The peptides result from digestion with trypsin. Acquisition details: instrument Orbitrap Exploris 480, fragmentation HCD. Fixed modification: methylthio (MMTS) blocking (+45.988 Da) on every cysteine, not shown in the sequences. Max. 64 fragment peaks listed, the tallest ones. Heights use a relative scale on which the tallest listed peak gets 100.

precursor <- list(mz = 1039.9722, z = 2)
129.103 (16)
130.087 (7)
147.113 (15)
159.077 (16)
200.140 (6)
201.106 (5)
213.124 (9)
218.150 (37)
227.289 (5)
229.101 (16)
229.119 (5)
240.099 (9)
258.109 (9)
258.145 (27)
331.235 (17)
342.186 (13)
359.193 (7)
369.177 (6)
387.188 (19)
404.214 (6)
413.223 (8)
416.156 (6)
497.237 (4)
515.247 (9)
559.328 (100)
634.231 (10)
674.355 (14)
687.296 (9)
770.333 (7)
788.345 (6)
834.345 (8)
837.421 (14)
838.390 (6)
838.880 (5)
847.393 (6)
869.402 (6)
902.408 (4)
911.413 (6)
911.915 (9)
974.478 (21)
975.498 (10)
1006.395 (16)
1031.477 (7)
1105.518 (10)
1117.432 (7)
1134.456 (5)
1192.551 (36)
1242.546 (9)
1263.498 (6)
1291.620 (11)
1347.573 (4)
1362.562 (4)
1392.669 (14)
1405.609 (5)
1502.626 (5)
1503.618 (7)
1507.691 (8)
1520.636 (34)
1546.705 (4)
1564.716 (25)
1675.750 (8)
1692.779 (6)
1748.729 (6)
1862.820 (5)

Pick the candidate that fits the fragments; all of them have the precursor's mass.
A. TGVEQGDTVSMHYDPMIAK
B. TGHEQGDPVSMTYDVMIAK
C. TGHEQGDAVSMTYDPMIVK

The peptide is TGVEQGDTVSMHYDPMIAK (A).

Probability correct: 0.90
Explained peaks:
  129.103 y1-H2O
  130.087 y1-NH3
  147.113 y1
  159.077 b2
  200.140 y2-H2O
  201.106 PM-CO internal
  218.150 y2
  229.101 PM internal
  229.119 VE internal
  240.099 EQ-H2O internal
  258.109 EQ internal
  258.145 b3
  331.235 y3
  342.186 PMI internal
  359.193 a4
  369.177 b4-H2O
  387.188 b4
  413.223 PMIA internal
  416.156 HYD internal
  497.237 b5-H2O
  515.247 b5
  559.328 y5
  674.355 y6
  687.296 b7
  770.333 b8-H2O
  788.345 b8
  837.421 y7
  869.402 b9-H2O
  902.408 y16-H2O 2+
  911.413 y16 2+
  911.915 y16 2+ iso1
  974.478 y8
  1031.477 prec-NH3 2+
  1105.518 y9
  1192.551 y10
  1242.546 b12
  1291.620 y11
  1392.669 y12
  1405.609 b13
  1502.626 b14-H2O
  1503.618 b14-NH3
  1507.691 y13
  1520.636 b14
  1546.705 y14-H2O
  1564.716 y14
  1675.750 y15-NH3
  1692.779 y15
  1748.729 b16